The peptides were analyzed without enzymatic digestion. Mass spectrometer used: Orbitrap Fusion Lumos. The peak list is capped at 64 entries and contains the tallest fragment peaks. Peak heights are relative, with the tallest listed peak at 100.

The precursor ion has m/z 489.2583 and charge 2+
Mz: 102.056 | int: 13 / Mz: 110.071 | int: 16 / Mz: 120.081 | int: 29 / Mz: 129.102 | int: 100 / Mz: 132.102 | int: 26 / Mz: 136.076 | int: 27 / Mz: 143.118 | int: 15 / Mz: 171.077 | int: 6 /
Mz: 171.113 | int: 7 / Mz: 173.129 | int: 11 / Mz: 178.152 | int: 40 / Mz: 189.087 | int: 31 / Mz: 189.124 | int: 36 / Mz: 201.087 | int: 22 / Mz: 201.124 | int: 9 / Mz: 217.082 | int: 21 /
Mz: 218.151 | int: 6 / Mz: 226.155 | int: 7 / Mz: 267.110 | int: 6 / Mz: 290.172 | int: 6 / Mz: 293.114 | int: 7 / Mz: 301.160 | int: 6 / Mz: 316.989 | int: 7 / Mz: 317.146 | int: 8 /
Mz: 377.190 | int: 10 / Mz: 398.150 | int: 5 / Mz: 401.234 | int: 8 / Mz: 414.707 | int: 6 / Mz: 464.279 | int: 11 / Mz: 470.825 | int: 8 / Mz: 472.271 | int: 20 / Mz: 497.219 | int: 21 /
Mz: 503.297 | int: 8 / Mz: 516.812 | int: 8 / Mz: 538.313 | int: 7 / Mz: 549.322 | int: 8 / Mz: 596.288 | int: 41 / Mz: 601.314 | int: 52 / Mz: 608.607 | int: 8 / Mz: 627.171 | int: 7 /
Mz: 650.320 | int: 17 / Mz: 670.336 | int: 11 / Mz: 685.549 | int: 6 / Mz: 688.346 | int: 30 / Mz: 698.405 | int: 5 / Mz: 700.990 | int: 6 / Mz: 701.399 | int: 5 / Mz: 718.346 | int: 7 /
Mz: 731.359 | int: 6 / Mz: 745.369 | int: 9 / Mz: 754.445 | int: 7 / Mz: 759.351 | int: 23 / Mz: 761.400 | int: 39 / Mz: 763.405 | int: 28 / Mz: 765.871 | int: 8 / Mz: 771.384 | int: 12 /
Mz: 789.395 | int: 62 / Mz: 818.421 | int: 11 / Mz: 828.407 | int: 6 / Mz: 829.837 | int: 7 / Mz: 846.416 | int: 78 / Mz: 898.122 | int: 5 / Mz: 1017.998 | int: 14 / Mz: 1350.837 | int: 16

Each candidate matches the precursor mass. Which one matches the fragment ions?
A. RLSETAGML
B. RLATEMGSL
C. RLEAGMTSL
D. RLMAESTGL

Choice D (RLMAESTGL).

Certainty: 0.99
Interpreted peaks: 102.06 -> Imm-E, 132.10 -> y1, 171.11 -> y2-H2O, 189.12 -> y2, 290.17 -> y3, 301.16 -> b5++, 401.23 -> b3, 414.71 -> b8-H2O++, 472.27 -> b4, 601.31 -> b5, 670.34 -> b6-H2O, 688.35 -> b6, 761.40 -> a7, 771.38 -> b7-H2O, 789.40 -> b7, 818.42 -> a8, 828.41 -> b8-H2O, 846.42 -> b8